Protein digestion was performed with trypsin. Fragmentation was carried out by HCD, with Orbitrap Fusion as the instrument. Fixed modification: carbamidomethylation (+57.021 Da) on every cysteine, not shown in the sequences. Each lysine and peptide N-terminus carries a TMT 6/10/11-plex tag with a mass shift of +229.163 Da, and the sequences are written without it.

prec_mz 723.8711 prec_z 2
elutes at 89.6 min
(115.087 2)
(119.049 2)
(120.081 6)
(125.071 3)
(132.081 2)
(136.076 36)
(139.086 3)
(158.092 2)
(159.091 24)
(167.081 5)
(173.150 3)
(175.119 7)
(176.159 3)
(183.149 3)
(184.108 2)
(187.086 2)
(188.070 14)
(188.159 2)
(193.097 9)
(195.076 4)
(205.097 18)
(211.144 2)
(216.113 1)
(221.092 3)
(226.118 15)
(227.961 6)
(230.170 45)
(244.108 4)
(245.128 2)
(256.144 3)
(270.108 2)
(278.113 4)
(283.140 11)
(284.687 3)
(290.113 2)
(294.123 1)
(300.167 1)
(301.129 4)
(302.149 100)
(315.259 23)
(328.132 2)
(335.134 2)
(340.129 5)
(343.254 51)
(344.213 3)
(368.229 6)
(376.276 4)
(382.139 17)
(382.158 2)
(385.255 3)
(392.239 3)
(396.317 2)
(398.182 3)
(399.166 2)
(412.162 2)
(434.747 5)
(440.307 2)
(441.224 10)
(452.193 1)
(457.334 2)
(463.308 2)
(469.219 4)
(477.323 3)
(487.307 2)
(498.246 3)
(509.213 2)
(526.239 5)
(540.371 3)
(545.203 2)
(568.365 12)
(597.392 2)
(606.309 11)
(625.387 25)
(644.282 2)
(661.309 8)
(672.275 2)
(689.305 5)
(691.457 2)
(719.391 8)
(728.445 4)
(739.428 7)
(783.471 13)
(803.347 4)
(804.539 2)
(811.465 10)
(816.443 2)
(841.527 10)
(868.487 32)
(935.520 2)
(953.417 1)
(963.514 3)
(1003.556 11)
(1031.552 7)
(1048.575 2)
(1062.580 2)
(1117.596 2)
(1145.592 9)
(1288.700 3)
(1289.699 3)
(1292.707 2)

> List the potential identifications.
IPQGWGYNPW
Confidence in the match: very strong, 99%

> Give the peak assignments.
136.076 -> Imm-Y, 159.091 -> Imm-W, 187.086 -> y1-H2O+, 193.097 -> internal-GY-CO, 205.097 -> y1+, 216.113 -> internal-GW-CO, 221.092 -> internal-GY, 226.118 -> internal-PQ, 230.170 -> cleaved tag, 244.108 -> internal-GW, 278.113 -> internal-YN, 283.140 -> internal-PQG, 301.129 -> internal-GWG, 302.149 -> y2+, 315.259 -> a1+, 335.134 -> internal-GYN, 343.254 -> b1+, 398.182 -> y3-H2O+, 399.166 -> y3-NH3+, 440.307 -> b2+, 469.219 -> internal-PQGW, 526.239 -> internal-PQGWG, 540.371 -> a3+, 568.365 -> b3+, 597.392 -> a4+, 625.387 -> b4+, 689.305 -> internal-PQGWGY, 783.471 -> a5+, 811.465 -> b5+, 868.487 -> b6+, 1003.556 -> a7+, 1031.552 -> b7+, 1117.596 -> a8+, 1145.592 -> b8+